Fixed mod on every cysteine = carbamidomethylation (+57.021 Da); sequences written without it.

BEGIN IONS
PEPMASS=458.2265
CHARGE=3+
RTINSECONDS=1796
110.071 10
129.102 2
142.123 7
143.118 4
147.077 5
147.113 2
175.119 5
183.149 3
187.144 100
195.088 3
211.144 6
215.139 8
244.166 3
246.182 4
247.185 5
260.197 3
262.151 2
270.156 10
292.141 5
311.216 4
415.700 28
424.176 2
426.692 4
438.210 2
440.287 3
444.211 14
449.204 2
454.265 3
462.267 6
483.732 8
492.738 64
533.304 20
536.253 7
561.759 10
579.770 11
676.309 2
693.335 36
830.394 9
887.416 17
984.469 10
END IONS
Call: TISSPGHCASLSR, 99%
PTMs: only the fixed ones
Monoisotopic mass: 1371.6565 Da
Intensity explained: 81%
Bond coverage: 10 of 12
Protein: Regenerating islet-derived protein 3-alpha (REG3A, Q06141)
Protein positions: 139-151
Taxon: Homo sapiens
Marked peaks: imm. H 110.07 | y1 175.12 | a2 187.14 | int GH 195.09 | b2 215.14 | y2 262.15 | int PGH 292.14 | y7++ 415.70 | y8++ 444.21 | y4 462.27 | y9-H2O++ 483.73 | y9++ 492.74 | y5 533.30 | y10++ 536.25 | y11++ 579.77 | y6-NH3 676.31 | y6 693.34 | y7 830.39 | y8 887.42 | y9 984.47

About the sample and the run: Sample from Homo sapiens. Sample conditions: clinical group: histologically normal; time: adult; material: pancreas; extract: basic reversed-phase peptide fractionation; method: basic reversed-phase fractionation, LTQ Orbitrap Elite; fraction: 01. The peptide ions were fragmented by HCD.